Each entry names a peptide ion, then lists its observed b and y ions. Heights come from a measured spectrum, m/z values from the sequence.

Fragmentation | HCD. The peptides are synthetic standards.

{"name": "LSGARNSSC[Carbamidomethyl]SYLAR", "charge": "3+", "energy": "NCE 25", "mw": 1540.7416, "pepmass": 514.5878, "masses": [175.12, 201.12, 246.16, 258.14, 359.24, 385.19, 387.20, 522.30, 607.29, 609.34, 642.81, 671.32, 686.36, 714.84, 769.37, 773.39], "heights": [33, 157, 45, 17, 44, 38, 20, 70, 39, 113, 35, 812, 20, 999, 79, 38], "annotation": ["y1", "b2", "y2", "b3", "y3", "y6++", "b8++", "y4", "y10++", "y5", "y11++", "y12++", "b7", "y13++", "y6", "b8"]}

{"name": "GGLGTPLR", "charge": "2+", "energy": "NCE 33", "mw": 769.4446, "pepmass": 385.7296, "masses": [115.05, 175.12, 228.13, 243.66, 272.17, 288.20, 385.26, 486.30, 543.32, 656.41], "heights": [47, 285, 69, 15, 31, 36, 669, 147, 999, 50], "annotation": ["b2", "y1", "b3", "y4++", "y5++", "y2", "y3", "y4", "y5", "y6"]}

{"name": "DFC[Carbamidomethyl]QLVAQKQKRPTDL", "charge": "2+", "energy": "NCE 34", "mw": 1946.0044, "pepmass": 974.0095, "masses": [263.10, 423.13, 445.23, 551.19, 601.33, 642.38, 664.28, 729.43, 751.90, 762.95, 763.34, 842.96, 857.48, 908.46, 985.58, 1113.64, 1184.67, 1283.74], "heights": [358, 787, 371, 567, 250, 115, 486, 154, 117, 96, 149, 259, 306, 145, 409, 473, 999, 646], "annotation": ["b2", "b3", "y4", "b4", "y5", "y11++", "b5", "y6", "b12++", "y13++", "b6", "y14++", "y7", "b15++", "y8", "y9", "y10", "y11"]}

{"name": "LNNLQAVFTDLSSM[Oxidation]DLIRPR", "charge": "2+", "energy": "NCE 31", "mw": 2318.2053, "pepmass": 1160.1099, "masses": [175.12, 228.13, 272.17, 342.18, 428.27, 455.26, 583.32, 602.33, 654.36, 654.44, 753.43, 769.47, 900.49, 1090.57, 1116.57, 1203.65, 1403.72, 1550.75], "heights": [165, 264, 498, 457, 75, 243, 84, 199, 118, 999, 262, 128, 104, 82, 269, 409, 79, 82], "annotation": ["y1", "b2", "y2", "b3", "y3", "b4", "b5", "y10++", "b6", "y5", "b7", "y6", "b8", "y9", "b10", "y10", "b13", "b14"]}

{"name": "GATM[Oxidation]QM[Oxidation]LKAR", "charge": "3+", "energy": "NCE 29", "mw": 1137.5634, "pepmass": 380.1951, "masses": [129.07, 175.12, 246.16, 374.25, 377.15, 381.72, 455.24, 487.34, 505.76, 634.37, 762.43], "heights": [734, 887, 901, 796, 98, 393, 999, 679, 516, 178, 412], "annotation": ["b2", "y1", "y2", "y3", "b4", "y6++", "y7++", "y4", "y8++", "y5", "y6"]}

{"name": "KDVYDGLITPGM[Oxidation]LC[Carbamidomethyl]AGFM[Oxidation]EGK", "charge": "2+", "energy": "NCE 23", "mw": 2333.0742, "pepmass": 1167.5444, "masses": [333.18, 343.20, 480.21, 506.26, 621.29, 684.30, 755.34, 791.39, 854.41, 904.48, 915.37, 1005.53, 1028.45, 1045.98, 1065.98, 1329.56, 1430.61, 1543.70, 1650.79, 1713.80], "heights": [56, 73, 58, 112, 672, 133, 65, 273, 54, 928, 82, 920, 97, 83, 65, 999, 626, 212, 61, 311], "annotation": ["y3", "b3", "y4", "b4", "b5", "y6", "y7", "b7", "b16++", "b8", "y8", "b9", "y9", "y19++", "b19++", "y12", "y13", "y14", "b15", "y16"]}

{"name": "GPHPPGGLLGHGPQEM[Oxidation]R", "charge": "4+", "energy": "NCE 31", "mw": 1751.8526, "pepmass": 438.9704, "masses": [155.08, 175.12, 243.63, 272.14, 292.14, 300.65, 322.15, 338.66, 347.50, 357.19, 367.17, 385.20, 389.19, 404.20, 435.70, 451.20, 455.56, 464.21, 486.25, 487.91, 510.77, 520.75, 539.28, 543.27, 577.29, 579.26, 600.29, 605.80, 634.31, 676.31, 682.84, 713.37, 731.37, 733.33, 870.39, 883.48, 927.41], "heights": [54, 218, 18, 13, 250, 26, 133, 26, 41, 30, 40, 18, 183, 124, 474, 80, 29, 434, 14, 43, 13, 673, 19, 171, 61, 43, 999, 60, 95, 226, 36, 320, 31, 566, 23, 14, 47], "annotation": ["b2", "y1", "b5++", "b6++", "b3", "b7++", "y2", "y5++", "y9+++", "b8++", "y6++", "y10+++", "b4", "y11+++", "y7++", "y3", "y13+++", "y8++", "b5", "y14+++", "b11++", "y9++", "b12++", "b6", "y10++", "y4", "b7", "y11++", "y12++", "y5", "y13++", "b8", "y14++", "y6", "y7", "b10", "y8"]}